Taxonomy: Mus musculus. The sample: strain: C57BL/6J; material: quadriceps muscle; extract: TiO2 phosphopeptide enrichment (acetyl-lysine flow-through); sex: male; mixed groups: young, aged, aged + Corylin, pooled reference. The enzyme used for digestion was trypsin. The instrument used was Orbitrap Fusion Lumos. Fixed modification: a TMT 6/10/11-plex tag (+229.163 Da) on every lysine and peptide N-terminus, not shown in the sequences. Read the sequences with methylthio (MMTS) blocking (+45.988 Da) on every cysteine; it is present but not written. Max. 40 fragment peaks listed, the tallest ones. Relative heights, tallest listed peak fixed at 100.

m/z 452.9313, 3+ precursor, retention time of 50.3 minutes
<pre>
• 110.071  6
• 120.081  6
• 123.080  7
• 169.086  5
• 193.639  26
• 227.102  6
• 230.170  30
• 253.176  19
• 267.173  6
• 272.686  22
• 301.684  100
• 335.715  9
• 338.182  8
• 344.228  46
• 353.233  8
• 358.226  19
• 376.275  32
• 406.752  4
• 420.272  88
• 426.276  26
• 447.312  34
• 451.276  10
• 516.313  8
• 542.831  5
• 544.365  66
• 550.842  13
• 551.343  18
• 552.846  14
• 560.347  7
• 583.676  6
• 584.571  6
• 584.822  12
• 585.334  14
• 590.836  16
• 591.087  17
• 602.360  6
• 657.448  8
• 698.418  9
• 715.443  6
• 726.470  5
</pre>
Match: RFS[+79.9663]LPAK, very high
PTMs: phosphorylation on S3
Molecular formula: C54[13C]8H104N13[15N]2O16P
Theoretical neutral mass: 1355.7732 Da
Matched intensity: 62%
Bond coverage: 6 of 6
Observed mass: 1355.772 Da
Stretches of unproven order: none
Fragment assignments: 120.081 [Imm-F], 193.639 [b1 2+], 230.170 [cleaved tag], 267.173 [b2 2+], 272.686 [y3 2+], 301.684 [b3-H3PO4 2+], 358.226 [b4-H3PO4 2+], 376.275 [y1], 406.752 [b5-H3PO4 2+], 420.272 [p-H3PO4 3+], 447.312 [y2], 516.313 [b2-NH3], 544.365 [y3], 602.360 [b3-H3PO4], 657.448 [y4], 715.443 [b4-H3PO4], 726.470 [y5-H3PO4]